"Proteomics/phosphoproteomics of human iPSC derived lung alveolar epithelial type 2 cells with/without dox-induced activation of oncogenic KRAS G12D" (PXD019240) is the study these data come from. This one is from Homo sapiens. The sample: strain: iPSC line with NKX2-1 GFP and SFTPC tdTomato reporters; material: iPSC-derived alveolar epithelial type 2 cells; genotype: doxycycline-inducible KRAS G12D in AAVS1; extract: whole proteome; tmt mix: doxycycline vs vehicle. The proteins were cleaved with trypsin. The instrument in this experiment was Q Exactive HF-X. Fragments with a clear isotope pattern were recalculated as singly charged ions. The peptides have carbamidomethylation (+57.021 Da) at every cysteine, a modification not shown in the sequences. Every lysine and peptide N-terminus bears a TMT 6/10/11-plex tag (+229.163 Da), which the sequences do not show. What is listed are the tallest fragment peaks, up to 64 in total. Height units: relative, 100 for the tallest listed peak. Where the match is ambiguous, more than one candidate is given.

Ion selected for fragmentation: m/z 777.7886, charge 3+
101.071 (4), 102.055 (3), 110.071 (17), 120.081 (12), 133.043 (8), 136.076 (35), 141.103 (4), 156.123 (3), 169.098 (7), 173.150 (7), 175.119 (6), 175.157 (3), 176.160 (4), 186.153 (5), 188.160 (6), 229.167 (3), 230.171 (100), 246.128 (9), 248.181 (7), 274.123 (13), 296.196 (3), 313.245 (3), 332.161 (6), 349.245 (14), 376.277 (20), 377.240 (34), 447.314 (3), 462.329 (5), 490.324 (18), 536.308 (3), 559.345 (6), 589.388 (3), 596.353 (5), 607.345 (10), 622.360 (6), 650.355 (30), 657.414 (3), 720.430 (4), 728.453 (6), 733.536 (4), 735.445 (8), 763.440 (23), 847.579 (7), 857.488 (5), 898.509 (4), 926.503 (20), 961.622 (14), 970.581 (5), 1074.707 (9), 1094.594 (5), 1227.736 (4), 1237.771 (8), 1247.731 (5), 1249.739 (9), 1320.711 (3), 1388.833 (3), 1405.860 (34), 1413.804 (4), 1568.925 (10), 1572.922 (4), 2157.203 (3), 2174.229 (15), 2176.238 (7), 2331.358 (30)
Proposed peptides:
1) FICIYPAYLNNKK	99%
PTMs: only the fixed ones | Chemical formula: C102[13C]12H178N21[15N]3O25S | Share of listed intensity explained: 73% | Backbone bonds with an ion: 11 of 12 | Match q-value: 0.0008 | Protein's organism: Homo sapiens | Neutral mass: 2330.344 Da
Marked peaks:
120.08	imm(F)
133.04	imm(C(cam))
136.08	imm(Y)
141.10	int PA-CO
169.10	int PA
230.17	cleaved tag
246.13	int IC-CO
274.12	int IC
332.16	int YPA
349.25	a1
376.28	y1
377.24	b1
462.33	a2
490.32	b2
622.36	a3
650.36	b3
733.54	y2
735.45	a4
763.44	b4
847.58	y3
898.51	a5
926.50	b5
961.62	y4
1074.71	y5
1094.59	b7
1237.77	y6
1388.83	y8-NH3
1405.86	y8
1568.93	y9
2331.36	precursor